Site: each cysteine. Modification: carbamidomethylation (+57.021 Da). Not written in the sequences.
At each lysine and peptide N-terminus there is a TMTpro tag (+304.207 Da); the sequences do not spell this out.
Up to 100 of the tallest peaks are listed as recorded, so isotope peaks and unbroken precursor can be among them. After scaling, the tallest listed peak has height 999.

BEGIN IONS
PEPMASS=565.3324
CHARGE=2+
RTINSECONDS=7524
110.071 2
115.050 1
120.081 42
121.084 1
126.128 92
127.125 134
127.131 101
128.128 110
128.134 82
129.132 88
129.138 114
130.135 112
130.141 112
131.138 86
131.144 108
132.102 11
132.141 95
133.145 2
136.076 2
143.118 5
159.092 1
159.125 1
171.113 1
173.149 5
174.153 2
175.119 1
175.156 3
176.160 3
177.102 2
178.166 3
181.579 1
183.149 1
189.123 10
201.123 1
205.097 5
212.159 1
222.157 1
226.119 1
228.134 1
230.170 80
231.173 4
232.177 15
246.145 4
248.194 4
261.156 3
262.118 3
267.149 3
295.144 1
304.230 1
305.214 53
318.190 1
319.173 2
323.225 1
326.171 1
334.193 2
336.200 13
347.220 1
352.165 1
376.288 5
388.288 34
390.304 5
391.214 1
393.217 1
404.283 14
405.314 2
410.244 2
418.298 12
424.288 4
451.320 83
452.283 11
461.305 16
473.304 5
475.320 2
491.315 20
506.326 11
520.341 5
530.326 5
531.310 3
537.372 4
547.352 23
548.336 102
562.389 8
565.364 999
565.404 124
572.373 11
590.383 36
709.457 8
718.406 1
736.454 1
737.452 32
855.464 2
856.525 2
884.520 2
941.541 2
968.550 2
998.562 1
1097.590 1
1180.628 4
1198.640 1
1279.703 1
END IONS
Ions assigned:
ion	m/z
y2	189.123
y3	246.145
y4	393.217
b1	404.283
b2	491.315
b3	590.383
b4	737.452
b5	884.520
b6	941.541
b7	998.562
y2-H2O	171.113
y3-H2O	228.134
b2-H2O	473.304
b3-H2O	572.373
a1	376.288
a3	562.389
a4	709.457
a5	856.525
int FGG	262.118
int FFG	352.165
imm(F)	120.081
cleaved tag	305.214
tag reporter	126.128
tag reporter	127.125
tag reporter	127.131
tag reporter	128.128
tag reporter	128.134
tag reporter	129.132
tag reporter	129.138
tag reporter	130.135
tag reporter	130.141
tag reporter	131.138
tag reporter	131.144
tag reporter	132.141
tag reporter	133.145
imm(F) iso1	121.084
Proposed peptides:
* VSVFFGGL (firm)
Molecular formula: C49[13C]7H85N9[15N]2O13
Theoretical neutral mass: 1128.6504 Da
Precursor error: -0.1 ppm
Explained intensity: 48%
Bond coverage: 7 of 7
Protein match: ATP-dependent RNA helicase DDX39A (Ddx39a, Q8VDW0)
Protein positions: 144-151
Taxon: Mus musculus
Peptide ends: one end was not made by the enzyme
Residues the ladder does not order: none

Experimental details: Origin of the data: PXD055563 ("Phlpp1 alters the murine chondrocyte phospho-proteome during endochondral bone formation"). Species sampled: Mus musculus. Sample details: material: chondrocytes; extract: total protein (unenriched); fraction: 11. Proteins were cut into peptides with trypsin. Spectra from Orbitrap Fusion Lumos.